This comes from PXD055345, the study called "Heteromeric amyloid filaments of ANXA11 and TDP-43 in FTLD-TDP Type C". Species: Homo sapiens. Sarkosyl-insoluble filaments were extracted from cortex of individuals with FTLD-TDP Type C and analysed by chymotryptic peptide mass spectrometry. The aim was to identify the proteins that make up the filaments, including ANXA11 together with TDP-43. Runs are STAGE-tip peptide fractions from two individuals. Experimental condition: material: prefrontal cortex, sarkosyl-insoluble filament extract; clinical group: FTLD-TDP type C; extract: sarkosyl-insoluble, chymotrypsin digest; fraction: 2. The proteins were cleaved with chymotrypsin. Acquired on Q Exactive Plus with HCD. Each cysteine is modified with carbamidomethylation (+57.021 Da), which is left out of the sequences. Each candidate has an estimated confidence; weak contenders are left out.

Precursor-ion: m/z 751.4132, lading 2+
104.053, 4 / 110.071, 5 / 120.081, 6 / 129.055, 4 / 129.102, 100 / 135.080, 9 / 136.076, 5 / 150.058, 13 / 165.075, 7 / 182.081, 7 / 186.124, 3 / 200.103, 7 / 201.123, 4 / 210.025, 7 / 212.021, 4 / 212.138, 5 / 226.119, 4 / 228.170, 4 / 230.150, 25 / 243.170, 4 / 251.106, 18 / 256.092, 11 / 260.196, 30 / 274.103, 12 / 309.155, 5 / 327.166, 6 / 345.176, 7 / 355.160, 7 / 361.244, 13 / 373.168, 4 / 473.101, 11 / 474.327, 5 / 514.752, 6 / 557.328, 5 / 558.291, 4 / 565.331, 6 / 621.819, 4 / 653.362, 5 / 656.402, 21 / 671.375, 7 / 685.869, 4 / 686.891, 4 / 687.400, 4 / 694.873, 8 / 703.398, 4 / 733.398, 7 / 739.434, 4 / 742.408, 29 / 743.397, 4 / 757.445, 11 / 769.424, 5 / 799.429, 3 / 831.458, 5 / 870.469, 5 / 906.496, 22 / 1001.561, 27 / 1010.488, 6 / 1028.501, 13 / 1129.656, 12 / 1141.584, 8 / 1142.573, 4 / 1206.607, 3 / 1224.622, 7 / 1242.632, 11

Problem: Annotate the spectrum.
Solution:
260.196 → y2
742.408 → parent-H2O²⁺
1001.561 → y9
230.150 → internal-TK
1028.501 → b10
361.244 → y3
274.103 → b3
1129.656 → y10
1242.632 → b12
256.092 → b3-H2O
1141.584 → b11
355.160 → b4-H2O
671.375 → b7
1224.622 → b12-H2O
345.176 → a4
565.331 → y10²⁺
514.752 → b10²⁺
1010.488 → b10-H2O
831.458 → y7
474.327 → y4
653.362 → b7-H2O
212.138 → internal-TK-H2O
373.168 → b4
558.291 → b6
685.869 → b13²⁺
703.398 → y6
621.819 → b12²⁺
228.170 → internal-VK
243.170 → y2-NH3
686.891 → y13²⁺
799.429 → b8
186.124 → internal-KG

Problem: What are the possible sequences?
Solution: EGSVKGIQNDLTKL [0.99]